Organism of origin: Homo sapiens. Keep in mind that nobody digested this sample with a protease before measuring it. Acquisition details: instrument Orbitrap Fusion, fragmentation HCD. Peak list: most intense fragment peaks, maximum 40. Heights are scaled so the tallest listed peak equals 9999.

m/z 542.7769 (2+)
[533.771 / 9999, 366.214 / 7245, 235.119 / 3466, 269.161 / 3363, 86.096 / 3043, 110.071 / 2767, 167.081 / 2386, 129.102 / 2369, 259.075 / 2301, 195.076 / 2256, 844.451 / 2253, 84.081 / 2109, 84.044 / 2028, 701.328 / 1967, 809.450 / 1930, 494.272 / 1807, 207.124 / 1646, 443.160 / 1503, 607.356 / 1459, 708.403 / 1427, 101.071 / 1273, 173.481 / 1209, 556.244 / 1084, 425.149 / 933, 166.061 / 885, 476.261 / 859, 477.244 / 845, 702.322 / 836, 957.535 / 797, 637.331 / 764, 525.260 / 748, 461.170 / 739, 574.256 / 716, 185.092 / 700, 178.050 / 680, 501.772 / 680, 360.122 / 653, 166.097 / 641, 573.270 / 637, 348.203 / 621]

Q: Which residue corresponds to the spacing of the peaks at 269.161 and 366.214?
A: The distance between the peaks is 97.053, which fits the residue mass of proline (P), 97.053.

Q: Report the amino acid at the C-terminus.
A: L/I = leucine or isoleucine.

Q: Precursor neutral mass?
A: M = (m/z − 1.00728) × 2 = 1083.539 Da.

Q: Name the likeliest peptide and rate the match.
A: QM(+15.99)TTLQPHL
Confidence: 0.99
Other candidates: none

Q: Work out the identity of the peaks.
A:
84.044  immonium Q-NH3
86.096  immonium L/I
101.071  a1
110.071  immonium H
207.124  PH-CO internal
235.119  PH internal
259.075  b2-NH3
269.161  y2
348.203  y3-H2O
360.122  b3-NH3
366.214  y3
461.170  b4-NH3
476.261  y4-H2O
477.244  y4-NH3
494.272  y4
533.771  precursor-H2O++
573.270  b5-H2O
574.256  b5-NH3
607.356  y5
701.328  b6-H2O
708.403  y6
809.450  y7